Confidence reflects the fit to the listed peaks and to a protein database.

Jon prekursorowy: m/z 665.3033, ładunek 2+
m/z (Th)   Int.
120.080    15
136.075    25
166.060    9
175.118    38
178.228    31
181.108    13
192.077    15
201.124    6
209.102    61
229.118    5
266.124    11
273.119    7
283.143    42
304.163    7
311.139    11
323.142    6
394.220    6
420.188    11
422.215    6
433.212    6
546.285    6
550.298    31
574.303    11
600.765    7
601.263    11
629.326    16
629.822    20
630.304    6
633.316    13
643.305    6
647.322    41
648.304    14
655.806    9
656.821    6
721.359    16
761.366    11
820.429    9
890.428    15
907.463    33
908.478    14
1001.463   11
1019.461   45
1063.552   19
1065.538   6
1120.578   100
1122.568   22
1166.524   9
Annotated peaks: 175.118: y1 +R, 304.163: y2 +E, 433.212: y3 +E, 546.285: y4 +L, 633.316: y5 +S, 761.366: y6 +Q, 890.428: y7 +E, 1019.461: y8 +E, 1166.524: y9 +F, 311.139: b2 +YF, 1001.463: y8-H2O, 283.143: a2, 120.080: F immonium, 136.075: Y immonium
Putative IDs:
* YFEEQSLEER, probability 0.99
Modifications: none
Formula: C58H84N14O22
Calculated mass: 1328.5885 Da
Matched intensity: 30%
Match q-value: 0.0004
Neutral mass: 1328.592 Da
Residues the ladder does not order: none
Likely interfering peptide: AHGGVSVFGGVGER (2+), giving 209.102: b2, 266.124: b3, 323.142: b4, 422.215: b5, 721.359: y7, 820.429: y8, 907.463: y9, 1063.552: y11

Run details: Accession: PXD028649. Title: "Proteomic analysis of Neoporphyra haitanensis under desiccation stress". Sample: Pyropia haitanensis. Recorded for this sample: material: thalli; treatment: desiccation to 5% relative water content. The sample was digested using trypsin. Mass spectrometer: Orbitrap Fusion Lumos. Fragmentation method: HCD.